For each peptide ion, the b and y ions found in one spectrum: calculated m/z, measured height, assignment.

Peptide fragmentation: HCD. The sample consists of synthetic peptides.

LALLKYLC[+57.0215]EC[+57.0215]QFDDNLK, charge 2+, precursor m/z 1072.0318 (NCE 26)
147.1128 9 y1
185.1284 14 b2
260.1969 10 y2
298.2125 100 b3
374.2398 39 y3
411.2966 56 b4
489.2667 46 y4
539.3915 27 b5
604.2937 23 y5
702.4549 69 b6
751.3621 20 y6
815.5389 66 b7
866.8871 55 y13^2+
879.4207 10 y7
885.4155 5 b14^2+
923.4291 46 y14^2+
942.4370 16 b15^2+
975.5696 23 b8
979.9712 44 y15^2+
998.9790 35 b16^2+
1015.4897 11 y16^2+
1039.4513 37 y8
1104.6122 23 b9
1168.4939 27 y9
1264.6428 9 b10
1328.5245 76 y10
1392.7014 9 b11
1441.6086 57 y11
1539.7698 6 b12
1604.6720 65 y12
1654.7968 13 b13
1732.7670 11 y13
1769.8237 8 b14

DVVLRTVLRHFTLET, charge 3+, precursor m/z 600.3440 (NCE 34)
120.0655 91 y1
215.1026 29 b2
249.1081 8 y2
314.1711 7 b3
342.7056 1 b6^2+
362.1922 2 y3
427.2551 1 b4
463.2399 1 y4
526.8324 16 b9^2+
583.3562 4 b5
595.3618 41 b10^2+
668.8961 26 b11^2+
684.4039 6 b6
686.8884 1 y11^2+
719.4199 100 b12^2+
743.4304 5 y12^2+
775.9619 59 b13^2+
783.4723 7 b7
792.9647 22 y13^2+
840.4832 65 b14^2+
896.5564 2 b8
903.4683 1 y7
1016.5524 1 y8
1052.6575 3 b9

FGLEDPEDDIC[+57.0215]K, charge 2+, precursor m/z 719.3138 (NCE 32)
147.1128 5 y1
205.0972 32 b2
307.1435 30 y2
318.1812 16 b3
420.2275 13 y3
438.6920 12 y7^2+
447.2238 6 b4
496.2055 2 y8^2+
535.2545 12 y4
562.2507 7 b5
650.2814 12 y5
779.3240 6 y6
788.3461 1 b7
876.3768 100 y7
903.3730 1 b8
991.4037 29 y8
1018.4000 1 b9
1120.4463 18 y9
1131.4840 1 b10
1233.5304 3 y10
1290.5519 7 y11

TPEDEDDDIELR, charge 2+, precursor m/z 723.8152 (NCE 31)
175.1190 19 y1
199.1077 35 b2
288.2030 26 y2
328.1503 11 b3
417.2456 15 y3
443.1772 12 b4
530.3297 16 y4
572.2198 3 b5
645.3566 15 y5
673.2913 100 y11^2+
760.3835 18 y6
875.4105 28 y7
1004.4531 21 y8
1119.4800 42 y9
1248.5226 35 y10
1345.5754 5 y11

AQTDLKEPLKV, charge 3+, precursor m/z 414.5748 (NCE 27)
118.0863 26 y1
200.1030 82 b2
228.6627 18 y4^2+
246.1812 89 y2
301.1506 5 b3
357.2314 16 y6^2+
359.2653 11 y3
413.7735 67 y7^2+
416.1776 10 b4
456.3181 93 y4
471.2870 16 y8^2+
521.8108 100 y9^2+
529.2617 4 b5
585.3607 43 y5
585.8401 13 y10^2+
713.4556 42 y6
786.3992 6 b7
826.5397 22 y7
941.5666 16 y8

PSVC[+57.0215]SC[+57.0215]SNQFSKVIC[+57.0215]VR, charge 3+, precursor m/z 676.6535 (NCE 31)
175.1190 58 y1
185.0921 61 b2
274.1874 7 y2
284.1605 21 b3
434.2180 27 y3
444.1911 12 b4
504.7866 11 y8^2+
547.3021 32 y4
625.8373 9 y10^2+
646.3705 51 y5
669.3533 10 y11^2+
749.3687 30 y12^2+
774.4655 22 y6
792.8847 67 y13^2+
861.4975 45 y7
872.9000 100 y14^2+
922.4342 66 y15^2+
965.9503 66 y16^2+
1008.5659 23 y8

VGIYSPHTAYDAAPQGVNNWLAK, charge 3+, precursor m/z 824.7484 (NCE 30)
147.1128 15 y1
218.1499 14 y2
270.1812 6 b3
331.2340 7 y3
517.3133 5 y4
563.8038 100 y10^2+
599.3224 7 y11^2+
602.7853 7 b11^2+
631.3562 5 y5
638.3038 4 b12^2+
745.3992 11 y6
844.4676 5 y7
855.4359 6 b8
901.4890 45 y8
926.4730 7 b9
1029.5476 11 y9
1089.5364 6 b10
1126.6003 43 y10
1204.5634 8 b11
1275.6005 17 b12
1346.6376 40 b13

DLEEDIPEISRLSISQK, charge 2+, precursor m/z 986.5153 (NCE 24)
147.1128 8 y1
229.1183 4 b2
358.1609 7 b3
362.2034 16 y3
487.2035 7 b4
602.2304 44 b5
629.3617 21 y11^2+
675.4036 4 y6
685.9037 50 y12^2+
715.3145 23 b6
743.4172 11 y13^2+
807.9385 15 y14^2+
872.4598 14 y15^2+
918.5367 8 y8
929.0018 43 y16^2+
1054.4939 5 b9
1257.7162 100 y11
1370.8002 10 y12
1410.7111 7 b12
1610.8271 13 b14
1697.8593 8 b15

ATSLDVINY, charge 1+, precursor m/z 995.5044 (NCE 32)
173.0921 19 b2
182.0812 4 y1
260.1241 10 b3
296.1241 28 y2
373.2082 13 b4
488.2351 100 b5
587.3035 65 b6
700.3876 10 b7
814.4305 5 b8

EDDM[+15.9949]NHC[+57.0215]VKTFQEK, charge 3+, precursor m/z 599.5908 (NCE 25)
147.1128 33 y1
245.0768 15 b2
276.1554 9 y2
360.1038 7 b3
390.7162 23 y6^2+
404.2140 4 y3
440.2504 6 y7^2+
459.6395 2 b7^2+
507.1392 3 b4
520.2657 40 y8^2+
551.2824 13 y4
588.7952 48 y9^2+
623.7450 2 b10^2+
645.8166 51 y10^2+
652.3301 55 y5
697.2792 6 b11^2+
719.3343 32 y11^2+
758.2410 5 b6
761.3085 9 b12^2+
776.8478 100 y12^2+
780.4250 22 y6
825.8298 34 b13^2+
834.3613 36 y13^2+
879.4935 6 y7
1017.3401 9 b8
1039.5240 4 y8
1145.4351 2 b9

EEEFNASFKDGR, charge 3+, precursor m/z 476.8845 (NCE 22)
175.1190 1 y1
232.1404 12 y2
238.1348 2 y4^2+
259.0925 5 b2
311.6690 4 y5^2+
347.1674 4 y3
355.1850 21 y6^2+
388.1351 1 b3
390.7036 35 y7^2+
447.7250 85 y8^2+
475.2623 2 y4
521.2593 100 y9^2+
585.7805 88 y10^2+
622.3307 2 y5
650.3018 5 y11^2+
709.3628 3 y6
780.3999 1 y7
894.4428 1 y8

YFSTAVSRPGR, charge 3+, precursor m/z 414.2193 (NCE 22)
175.1190 1 y1
286.6668 1 y5^2+
311.1390 5 b2
329.1932 1 y3
336.2010 1 y6^2+
371.7196 2 y7^2+
398.1711 1 b3
422.2434 6 y8^2+
465.7594 100 y9^2+
485.2943 1 y4
539.2936 32 y10^2+
572.3263 1 y5
671.3947 1 y6
742.4318 1 y7
843.4796 1 y8

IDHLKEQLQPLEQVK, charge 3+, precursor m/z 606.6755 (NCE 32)
147.1128 11 y1
229.1183 4 b2
240.1343 1 b4^2+
246.1812 3 y2
357.2133 22 y6^2+
366.1772 17 b3
368.7030 1 b6^2+
374.2398 5 y3
421.2425 1 y7^2+
432.7323 8 b7^2+
479.2613 8 b4
489.2744 8 b8^2+
503.2824 10 y4
553.3036 9 b9^2+
601.8300 2 b10^2+
606.3351 53 y10^2+
616.3665 8 y5
658.3721 2 b11^2+
670.3826 4 y11^2+
713.4192 100 y6
722.8934 3 b12^2+
726.9247 5 y12^2+
736.3988 3 b6
786.9227 2 b13^2+
795.4541 5 y13^2+
841.4778 4 y7
852.9676 3 y14^2+
864.4574 7 b7
954.5618 3 y8
977.5414 6 b8
1105.6000 4 b9
1211.6631 2 y10